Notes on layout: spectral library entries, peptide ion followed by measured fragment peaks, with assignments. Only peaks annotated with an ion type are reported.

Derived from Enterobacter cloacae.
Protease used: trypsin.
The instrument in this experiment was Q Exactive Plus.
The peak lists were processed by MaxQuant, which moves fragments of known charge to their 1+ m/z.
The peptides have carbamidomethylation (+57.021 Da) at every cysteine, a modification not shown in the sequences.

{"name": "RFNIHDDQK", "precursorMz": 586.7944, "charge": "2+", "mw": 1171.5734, "mz": [898.419,129.103,147.113,578.285,258.146,257.162,110.072,783.385,84.082,505.231,130.087,275.172,513.743,531.305,86.097,668.367,577.793,390.199,112.088,503.313,881.387,101.072], "intensity": [100,41,27,26,23,21,21,19,18,16,15,15,10,10,8,8,7,7,7,6,6,6], "label": ["b7","y1-H2O","y1","prec-NH3(2+)","y2-NH3","y2-H2O","Imm-H","b6","Imm-K-NH3","y4","y1-NH3","y2","b8(2+)","b4","Imm-L/I","b5","prec-H2O(2+)","y3","Imm-R-NH3","a4","b7-NH3","Imm-Q"]}
Probability: 99%